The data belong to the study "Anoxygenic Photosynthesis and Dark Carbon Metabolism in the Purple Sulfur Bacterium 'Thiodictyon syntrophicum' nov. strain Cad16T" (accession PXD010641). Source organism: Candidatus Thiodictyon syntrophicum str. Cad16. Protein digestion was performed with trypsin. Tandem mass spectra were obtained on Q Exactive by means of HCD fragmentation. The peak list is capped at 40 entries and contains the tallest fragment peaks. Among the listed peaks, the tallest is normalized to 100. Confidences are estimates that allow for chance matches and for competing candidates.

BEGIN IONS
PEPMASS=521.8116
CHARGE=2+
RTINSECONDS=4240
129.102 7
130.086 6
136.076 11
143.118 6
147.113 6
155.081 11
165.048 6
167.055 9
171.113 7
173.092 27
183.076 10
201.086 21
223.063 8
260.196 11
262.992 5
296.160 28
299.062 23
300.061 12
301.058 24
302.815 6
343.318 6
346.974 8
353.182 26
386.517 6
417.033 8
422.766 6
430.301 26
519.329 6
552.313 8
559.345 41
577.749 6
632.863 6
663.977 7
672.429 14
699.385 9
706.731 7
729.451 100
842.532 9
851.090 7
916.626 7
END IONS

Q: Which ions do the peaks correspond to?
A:
* 147.113 = y1
* 260.196 = y2
* 430.301 = y4
* 559.345 = y5
* 672.429 = y6
* 729.451 = y7
* 842.532 = y8
* 201.086 = b2
* 129.102 = y1-H2O
* 130.086 = y1-NH3
* 183.076 = b2-H2O
* 296.160 = b3-H2O
* 353.182 = b4-H2O
* 173.092 = a2
* 143.118 = LG-CO internal
* 171.113 = LG internal

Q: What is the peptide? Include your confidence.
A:
1) EALGLEGILK - 99%

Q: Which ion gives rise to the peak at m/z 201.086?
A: m/z 201.086 = b2; the first 2 residues (EA), charge 1+.

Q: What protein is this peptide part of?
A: hydrogenase (acceptor) (THSYN_18850, A0A2K8UB35), residues 191 to 200.

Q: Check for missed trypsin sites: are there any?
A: No missed sites.